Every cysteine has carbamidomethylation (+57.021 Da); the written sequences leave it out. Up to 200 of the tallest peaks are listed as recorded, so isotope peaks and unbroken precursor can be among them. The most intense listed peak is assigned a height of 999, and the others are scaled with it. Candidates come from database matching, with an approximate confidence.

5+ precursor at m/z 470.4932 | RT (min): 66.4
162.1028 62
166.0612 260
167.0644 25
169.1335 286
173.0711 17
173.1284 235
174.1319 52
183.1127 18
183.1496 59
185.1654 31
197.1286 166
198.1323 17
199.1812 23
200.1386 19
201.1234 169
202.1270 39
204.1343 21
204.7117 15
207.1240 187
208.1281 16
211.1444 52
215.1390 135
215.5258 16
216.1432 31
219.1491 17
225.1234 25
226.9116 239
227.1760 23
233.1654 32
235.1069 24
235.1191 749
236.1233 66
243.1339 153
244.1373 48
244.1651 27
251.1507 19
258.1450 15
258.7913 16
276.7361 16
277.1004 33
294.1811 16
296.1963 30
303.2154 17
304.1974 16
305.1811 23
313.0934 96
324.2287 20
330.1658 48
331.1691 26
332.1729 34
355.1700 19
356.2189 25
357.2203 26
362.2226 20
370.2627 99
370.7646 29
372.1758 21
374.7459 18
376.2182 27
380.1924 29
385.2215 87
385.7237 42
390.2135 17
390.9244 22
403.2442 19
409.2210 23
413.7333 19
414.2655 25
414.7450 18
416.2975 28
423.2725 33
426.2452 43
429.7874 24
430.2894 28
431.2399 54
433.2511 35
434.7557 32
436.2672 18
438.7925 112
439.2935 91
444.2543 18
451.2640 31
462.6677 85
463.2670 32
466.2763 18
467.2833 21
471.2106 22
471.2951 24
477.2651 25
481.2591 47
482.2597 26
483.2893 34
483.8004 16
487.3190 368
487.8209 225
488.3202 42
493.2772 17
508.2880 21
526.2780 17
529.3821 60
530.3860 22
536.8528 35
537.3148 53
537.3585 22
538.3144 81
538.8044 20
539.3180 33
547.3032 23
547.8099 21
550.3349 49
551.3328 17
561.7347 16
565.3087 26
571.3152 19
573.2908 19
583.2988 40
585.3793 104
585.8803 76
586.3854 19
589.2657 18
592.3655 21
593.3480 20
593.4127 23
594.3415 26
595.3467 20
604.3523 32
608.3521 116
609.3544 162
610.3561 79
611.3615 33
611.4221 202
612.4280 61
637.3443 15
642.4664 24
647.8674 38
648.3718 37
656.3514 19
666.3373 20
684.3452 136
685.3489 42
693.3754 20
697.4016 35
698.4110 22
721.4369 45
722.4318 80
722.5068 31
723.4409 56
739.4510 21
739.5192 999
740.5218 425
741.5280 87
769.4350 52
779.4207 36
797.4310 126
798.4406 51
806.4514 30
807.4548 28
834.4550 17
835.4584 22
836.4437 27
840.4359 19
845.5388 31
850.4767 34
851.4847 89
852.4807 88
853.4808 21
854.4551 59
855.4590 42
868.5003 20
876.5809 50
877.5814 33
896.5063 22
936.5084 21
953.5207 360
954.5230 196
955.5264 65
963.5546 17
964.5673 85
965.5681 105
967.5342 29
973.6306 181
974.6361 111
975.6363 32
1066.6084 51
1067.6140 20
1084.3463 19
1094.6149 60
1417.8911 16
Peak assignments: y3-NH3²⁺ 200.1386, a2 233.1654, PVP internal 294.1811, y2 303.2154, LLP internal 324.2287, PHP internal 332.1729, y6²⁺ 370.2627, y6²⁺ iso1 370.7646, b7-H2O²⁺ 390.2135, HGTL internal 409.2210, y3 416.2975, PVPH internal 431.2399, y7²⁺ 438.7925, y7²⁺ iso1 439.2935, b9²⁺ 477.2651, y8²⁺ 487.3190, y8²⁺ iso1 487.8209, y8²⁺ iso2 488.3202, b4 526.2780, y4 529.3821, y4 iso1 530.3860, y9²⁺ 536.8528, b15³⁺ 537.3148, y9²⁺ iso1 537.3585, b5 583.2988, y10²⁺ 585.3793, y10²⁺ iso1 585.8803, y10²⁺ iso2 586.3854, PILIR internal 593.4127, y5 642.4664, a6 656.3514, b6-H2O 666.3373, b6 684.3452, b6 iso1 685.3489, y6 739.5192, y6 iso1 740.5218, y6 iso2 741.5280, a7 769.4350, b7-H2O 779.4207, b7 797.4310, b7 iso1 798.4406, a8 868.5003, y7 876.5809, y7 iso1 877.5814, b8 896.5063, b9 953.5207, b9 iso1 954.5230, b9 iso2 955.5264, y8 973.6306, y8 iso1 974.6361, y8 iso2 975.6363, b10 1066.6084, b10 iso1 1067.6140
Candidate: FLQHGTLVGLLPVPHPILIRK
Probability: 99%
Modified residues: none
Molecular formula: C113H186N30O24
Explained intensity: 41%
Backbone bonds with an ion: 16 of 20
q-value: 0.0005
Precursor neutral mass: 2347.430 Da
Stretches of unproven order: F1-H4, R20-K21
Another precursor seems to contribute: LSLELEIAAYRK (3+, m/z 469.27): b2 201.1234, y3 466.2763, y5 608.3521, y6 721.4369, y7 850.4767

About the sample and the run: Proteins were digested with trypsin. Setup: Orbitrap Exploris 480, HCD.